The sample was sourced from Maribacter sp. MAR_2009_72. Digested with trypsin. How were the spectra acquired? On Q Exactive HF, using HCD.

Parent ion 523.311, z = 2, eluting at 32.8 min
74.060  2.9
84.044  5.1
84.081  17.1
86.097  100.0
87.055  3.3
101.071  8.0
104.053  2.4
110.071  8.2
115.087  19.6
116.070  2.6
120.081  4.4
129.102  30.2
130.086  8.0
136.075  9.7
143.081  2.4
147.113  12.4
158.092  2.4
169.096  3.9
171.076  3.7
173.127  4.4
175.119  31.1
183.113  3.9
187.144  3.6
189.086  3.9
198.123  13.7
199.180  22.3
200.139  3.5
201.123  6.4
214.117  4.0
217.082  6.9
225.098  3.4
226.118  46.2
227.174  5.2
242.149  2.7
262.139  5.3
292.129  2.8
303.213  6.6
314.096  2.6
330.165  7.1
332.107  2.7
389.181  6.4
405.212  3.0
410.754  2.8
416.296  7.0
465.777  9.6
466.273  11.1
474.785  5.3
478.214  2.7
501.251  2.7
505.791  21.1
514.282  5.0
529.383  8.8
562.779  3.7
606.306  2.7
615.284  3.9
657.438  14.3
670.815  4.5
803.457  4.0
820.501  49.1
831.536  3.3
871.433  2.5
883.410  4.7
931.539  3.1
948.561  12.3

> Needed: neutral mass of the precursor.
Computed: 1044.607 Da. Method: (m/z − 1.00728) × 2.

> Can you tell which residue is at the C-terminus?
Arginine, i.e. R.

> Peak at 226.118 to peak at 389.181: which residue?
The step is 163.063; tyrosine (Y) has residue mass 163.063 and matches it.

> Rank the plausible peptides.
PQYQLLKR
Confidence: firm, 99%

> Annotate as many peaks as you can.
84.04,imm. Q-17
84.08,imm. K-17
86.10,imm. L/I
101.07,imm. Q
136.08,imm. Y
158.09,y1-17
175.12,y1
198.12,a2
199.18,int. LL-28
226.12,b2
227.17,int. LL
242.15,int. QL
292.13,int. QY
303.21,y2
389.18,b3
405.21,int. YQL
410.75,y6(2+)
416.30,y3
466.27,y7-17(2+)
474.79,y7(2+)
529.38,y4
657.44,y5
820.50,y6
931.54,y7-17
948.56,y7

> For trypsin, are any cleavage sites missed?
1: after K7.

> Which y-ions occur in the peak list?
y1, y2, y3, y4, y5, y6 and y7.

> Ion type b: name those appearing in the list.
b2 and b3.